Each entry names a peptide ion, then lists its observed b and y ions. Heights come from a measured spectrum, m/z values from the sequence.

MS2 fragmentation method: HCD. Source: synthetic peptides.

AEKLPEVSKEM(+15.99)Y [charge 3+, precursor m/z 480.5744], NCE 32
182.081 22 y1
201.087 20 b2
270.163 3 b5^2
329.117 14 y2
329.182 17 b3
334.684 9 b6^2
337.147 1 y5^2
384.219 2 b7^2
386.681 2 y6^2
442.266 89 b4
458.159 9 y3
499.729 19 y8^2
539.319 15 b5
556.271 5 y9^2
586.254 21 y4
620.318 5 y10^2
629.821 2 b11^2
668.361 53 b6
673.286 100 y5
767.430 3 b7
772.355 38 y6
854.462 1 b8
901.397 7 y7
998.450 24 y8
1111.534 3 y9

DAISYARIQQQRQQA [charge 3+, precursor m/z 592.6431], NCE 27
187.071 9 b2
300.155 5 b3
387.187 2 b4
578.321 2 y9^2
613.839 11 y10^2
695.371 20 y11^2
738.887 100 y12^2
758.390 1 y6
795.429 20 y13^2

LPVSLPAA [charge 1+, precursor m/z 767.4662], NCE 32
161.092 1 y2
211.144 41 b2
258.145 100 y3
310.213 26 b3
371.229 16 y4
397.245 99 b4
510.329 40 b5
607.381 3 b6
654.382 7 y7
678.419 3 b7

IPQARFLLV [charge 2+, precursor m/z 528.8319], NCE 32
118.086 11 y1
211.144 7 b2
231.170 15 y2
357.208 28 b6^2
413.750 44 b7^2
470.292 4 b8^2
472.290 100 y8^2
566.341 2 b5
647.424 4 y5
713.409 31 b6
718.461 29 y6
826.493 37 b7
846.520 42 y7
939.577 6 b8
943.572 45 y8

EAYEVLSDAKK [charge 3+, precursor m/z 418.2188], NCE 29
147.113 24 y1
173.626 6 y3^2
201.087 7 b2
231.140 2 y4^2
274.656 8 y5^2
275.208 8 y2
331.198 24 y6^2
346.245 20 y3
364.150 6 b3
380.732 17 y7^2
445.253 8 y8^2
461.272 20 y4
493.193 6 b4
526.785 12 y9^2
548.304 100 y5
592.261 5 b5
661.388 55 y6
760.456 27 y7
889.499 9 y8

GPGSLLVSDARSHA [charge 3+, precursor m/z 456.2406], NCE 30
155.081 61 b2
212.103 24 b3
271.146 13 y5^2
299.135 9 b4
314.146 4 y3
372.175 6 y7^2
412.219 7 b5
421.709 27 y8^2
478.251 45 y9^2
534.793 37 y10^2
578.309 29 y11^2
606.820 100 y12^2
656.311 4 y6
743.343 74 y7
842.411 69 y8
955.496 28 y9

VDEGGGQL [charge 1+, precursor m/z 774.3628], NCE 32
215.103 100 b2
260.160 62 y2
317.182 24 y3
344.145 41 b3
374.203 19 y4
401.167 34 b4
431.225 36 y5
458.188 39 b5
515.210 34 b6
560.267 31 y6
643.268 64 b7

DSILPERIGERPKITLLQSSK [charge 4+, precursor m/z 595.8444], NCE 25
203.066 11 b2
316.150 14 b3
429.234 6 b4
562.320 1 y5
651.381 100 y17^3
689.076 94 y18^3
726.770 62 y19^3
746.418 1 b13^2
755.781 3 y20^3

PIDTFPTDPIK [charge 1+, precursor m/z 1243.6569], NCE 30
147.113 4 y1
211.144 5 b2
326.171 25 b3
357.250 37 y3
427.219 17 b4
472.277 8 y4
574.287 26 b5
670.377 100 y6
671.340 7 b6
772.388 3 b7
817.445 14 y7
887.415 43 b8
918.493 21 y8
1033.520 9 y9
1097.551 6 b10

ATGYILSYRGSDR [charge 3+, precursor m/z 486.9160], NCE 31
173.092 9 b2
175.119 7 y1
377.178 1 y3
420.702 8 y7^2
434.199 1 y4
477.244 21 y8^2
533.786 27 y9^2
615.317 16 y10^2
643.828 100 y11^2
694.352 14 y12^2

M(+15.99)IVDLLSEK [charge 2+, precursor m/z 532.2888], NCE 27
147.113 6 y1
261.127 26 b2
276.155 4 y2
360.195 17 b3
363.187 18 y3
402.229 2 y7^2
475.222 4 b4
476.271 12 y4
588.306 3 b5
589.356 12 y5
701.390 1 b6
704.383 46 y6
803.451 100 y7
916.535 9 y8

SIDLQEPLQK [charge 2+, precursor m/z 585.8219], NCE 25
147.113 42 y1
201.123 49 b2
275.171 5 y2
316.150 51 b3
371.708 4 y6^2
388.255 1 y3
428.250 4 y7^2
429.234 11 b4
485.308 40 y4
485.764 5 y8^2
542.306 2 y9^2
557.293 5 b5
614.351 29 y5
686.336 7 b6
742.409 40 y6
855.493 20 y7
970.520 100 y8
1024.531 3 b9

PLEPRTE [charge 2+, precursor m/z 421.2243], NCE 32
211.144 18 b2
340.187 6 b3
405.209 2 y3
502.262 100 y4
631.305 41 y5
744.389 58 y6

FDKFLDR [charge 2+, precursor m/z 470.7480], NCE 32
175.119 37 y1
263.103 8 b2
290.146 8 y2
339.700 30 y5^2
391.198 5 b3
397.214 19 y6^2
403.230 35 y3
538.266 7 b4
550.298 100 y4
651.350 2 b5
678.393 39 y5
766.377 2 b6
793.420 24 y6